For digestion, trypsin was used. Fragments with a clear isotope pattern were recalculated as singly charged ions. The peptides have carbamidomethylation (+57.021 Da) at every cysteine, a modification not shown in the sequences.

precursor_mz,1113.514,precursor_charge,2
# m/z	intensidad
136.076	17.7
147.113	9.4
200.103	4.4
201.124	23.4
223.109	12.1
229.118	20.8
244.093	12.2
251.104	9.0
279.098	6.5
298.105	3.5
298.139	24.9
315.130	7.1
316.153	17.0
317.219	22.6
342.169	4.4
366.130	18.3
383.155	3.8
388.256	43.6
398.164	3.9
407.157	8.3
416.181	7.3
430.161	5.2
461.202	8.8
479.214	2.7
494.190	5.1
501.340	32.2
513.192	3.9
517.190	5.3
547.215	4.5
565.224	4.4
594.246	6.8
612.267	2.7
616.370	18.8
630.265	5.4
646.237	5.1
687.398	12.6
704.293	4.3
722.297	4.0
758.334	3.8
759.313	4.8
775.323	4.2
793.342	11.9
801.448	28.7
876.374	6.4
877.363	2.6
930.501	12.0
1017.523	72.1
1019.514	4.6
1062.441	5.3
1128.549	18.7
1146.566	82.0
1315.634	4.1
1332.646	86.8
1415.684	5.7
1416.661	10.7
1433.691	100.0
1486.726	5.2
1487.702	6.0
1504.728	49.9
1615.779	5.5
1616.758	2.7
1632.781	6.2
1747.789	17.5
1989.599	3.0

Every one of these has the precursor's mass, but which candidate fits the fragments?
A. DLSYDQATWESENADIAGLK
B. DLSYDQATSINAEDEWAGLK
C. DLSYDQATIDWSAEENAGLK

Answer: A (DLSYDQATWESENADIAGLK).

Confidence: 99%
Peak labels:
1433.69	y13
1332.65	y12
1146.57	y11
1017.52	y10
1504.73	y14
388.26	y4
501.34	y5
801.45	y8
298.14	b3-H2O
201.12	a2
317.22	y3
229.12	b2
616.37	y6
1128.55	y11-H2O
366.13	internal SYD
136.08	imm Y
316.15	b3
687.40	y7
244.09	internal DQ
223.11	internal SY-CO
793.34	b7
1416.66	y13-NH3
147.11	y1
251.10	internal SY
461.20	b4-H2O
407.16	internal YDQ
416.18	internal DQAT
315.13	internal DQA
594.25	b5
279.10	internal YD
876.37	b8-H2O
1632.78	y15
1487.70	y14-NH3
1415.68	y13-H2O
1486.73	y14-H2O
494.19	internal SYDQ
200.10	internal QA
704.29	b6-H2O
775.32	b7-H2O
722.30	b6
479.21	b4
877.36	b8-NH3